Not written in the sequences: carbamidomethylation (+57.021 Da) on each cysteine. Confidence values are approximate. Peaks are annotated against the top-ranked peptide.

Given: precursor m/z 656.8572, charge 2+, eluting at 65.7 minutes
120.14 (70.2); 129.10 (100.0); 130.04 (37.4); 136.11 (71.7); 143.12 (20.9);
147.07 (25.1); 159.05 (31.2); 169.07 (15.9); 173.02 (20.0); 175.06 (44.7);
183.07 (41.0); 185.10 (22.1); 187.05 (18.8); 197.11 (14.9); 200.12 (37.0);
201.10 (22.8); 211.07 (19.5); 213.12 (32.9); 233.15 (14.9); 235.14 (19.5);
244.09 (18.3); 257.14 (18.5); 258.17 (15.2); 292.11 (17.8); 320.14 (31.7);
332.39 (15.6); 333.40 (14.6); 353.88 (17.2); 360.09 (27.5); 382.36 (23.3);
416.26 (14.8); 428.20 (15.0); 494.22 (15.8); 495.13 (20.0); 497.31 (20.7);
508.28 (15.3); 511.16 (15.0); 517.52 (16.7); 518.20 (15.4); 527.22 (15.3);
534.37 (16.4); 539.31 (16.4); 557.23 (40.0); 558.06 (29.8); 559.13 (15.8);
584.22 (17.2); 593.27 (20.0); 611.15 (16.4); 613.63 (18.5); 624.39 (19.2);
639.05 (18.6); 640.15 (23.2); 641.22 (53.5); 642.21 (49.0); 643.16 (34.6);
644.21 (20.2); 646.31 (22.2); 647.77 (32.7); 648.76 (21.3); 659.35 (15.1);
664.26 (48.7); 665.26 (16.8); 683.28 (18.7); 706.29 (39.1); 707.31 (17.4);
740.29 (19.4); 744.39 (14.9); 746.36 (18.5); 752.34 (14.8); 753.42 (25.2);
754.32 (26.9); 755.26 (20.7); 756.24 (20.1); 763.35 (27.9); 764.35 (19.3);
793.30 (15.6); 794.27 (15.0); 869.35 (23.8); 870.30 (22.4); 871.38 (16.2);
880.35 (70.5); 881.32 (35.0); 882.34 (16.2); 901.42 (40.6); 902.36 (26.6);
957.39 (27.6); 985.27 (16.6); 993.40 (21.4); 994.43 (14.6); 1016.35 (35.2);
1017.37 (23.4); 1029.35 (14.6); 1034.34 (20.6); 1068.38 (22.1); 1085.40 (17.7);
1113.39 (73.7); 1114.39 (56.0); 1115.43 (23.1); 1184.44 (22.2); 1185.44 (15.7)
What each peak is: 120.14 -> immonium F; 175.06 -> y1; 183.07 -> b2-NH3; 200.12 -> b2; 494.22 -> y4; 557.23 -> y9 2+; 641.22 -> y5; 647.77 -> prec-H2O 2+; 754.32 -> y6; 901.42 -> y7; 902.36 -> y7 isotope; 1016.35 -> y8; 1017.37 -> y8 isotope; 1113.39 -> y9; 1114.39 -> y9 isotope; 1184.44 -> y10; 1185.44 -> y10 isotope
Candidate: KAPDFIFFTAR 99%
Formula: C64H93N15O15 | Precursor mass error: +1.7 ppm | From protein: FERM domain-containing protein (A0A913X903) | Protein positions: 262-272 | Precursor neutral mass: 1311.700 Da | Order not fixed by the main ion series: F8-A10

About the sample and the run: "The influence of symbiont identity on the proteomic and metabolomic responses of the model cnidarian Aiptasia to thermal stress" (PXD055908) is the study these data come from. The origin of the sample is Exaiptasia diaphana. Conditions of this sample: material: host tissue fraction (symbionts removed). The enzyme used for digestion was trypsin. The peptide ions were fragmented by HCD; the mass spectrometer was Orbitrap Fusion Lumos. The fragment scans are low resolution (about ±0.5 m/z).